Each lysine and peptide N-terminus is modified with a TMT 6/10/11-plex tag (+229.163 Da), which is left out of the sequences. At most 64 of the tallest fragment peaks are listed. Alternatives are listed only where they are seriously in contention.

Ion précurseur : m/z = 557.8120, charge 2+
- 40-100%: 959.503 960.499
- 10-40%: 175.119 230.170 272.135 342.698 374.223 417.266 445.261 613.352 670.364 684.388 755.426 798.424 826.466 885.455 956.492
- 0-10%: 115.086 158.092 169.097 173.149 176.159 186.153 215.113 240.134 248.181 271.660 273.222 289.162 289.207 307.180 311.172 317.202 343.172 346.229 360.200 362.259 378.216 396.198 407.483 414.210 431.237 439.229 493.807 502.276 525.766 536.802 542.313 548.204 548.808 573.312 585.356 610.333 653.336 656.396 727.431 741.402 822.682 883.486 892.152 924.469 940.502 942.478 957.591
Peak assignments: 175.119 y1+ +R; 289.162 y3+ +GG; 360.200 y4+ +A; 431.237 y5+ +A; 502.276 y6+ +A; 573.312 y7+ +A; 670.364 y8+ +P; 741.402 y9+ +A; 798.424 y10+ +G; 317.202 b1+ +S; 374.223 b2+ +G; 445.261 b3+ +A; 542.313 b4+ +P; 613.352 b5+ +A; 684.388 b6+ +A; 755.426 b7+ +A; 826.466 b8+ +A; 883.486 b9+ +G; 940.502 b10+ +G; 158.092 y1-NH3+; 215.113 y2-NH3+; 272.135 y3-NH3+; 343.172 y4-NH3+; 414.210 y5-NH3+; 653.336 y8-NH3+; 289.207 a1+; 346.229 a2+; 417.266 a3+; 585.356 a5+; 656.396 a6+; 727.431 a7+; 548.808 p-H2O++; 169.097 internal AP; 240.134 internal APA; 311.172 internal APAA; 439.229 internal PAAAAG; 230.170 intact tag
First choice: SGAPAAAAGGR, 0.99
Matched intensity: 57%
Backbone bonds with an ion: 10 of 10
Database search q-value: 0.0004
From protein: T-complex protein 1 subunit delta (CCT4, A0A8C0NST9)
Organism: Canis lupus
Stretches of unproven order: none

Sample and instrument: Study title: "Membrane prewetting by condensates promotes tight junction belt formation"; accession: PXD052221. Organism of origin: Canis lupus familiaris. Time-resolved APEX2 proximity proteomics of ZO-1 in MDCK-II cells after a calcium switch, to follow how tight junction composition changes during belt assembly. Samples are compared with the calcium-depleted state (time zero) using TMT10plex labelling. Sample details: strain: MDCK-II. Peptides were generated by digestion with trypsin. Instrument | Orbitrap Fusion Lumos.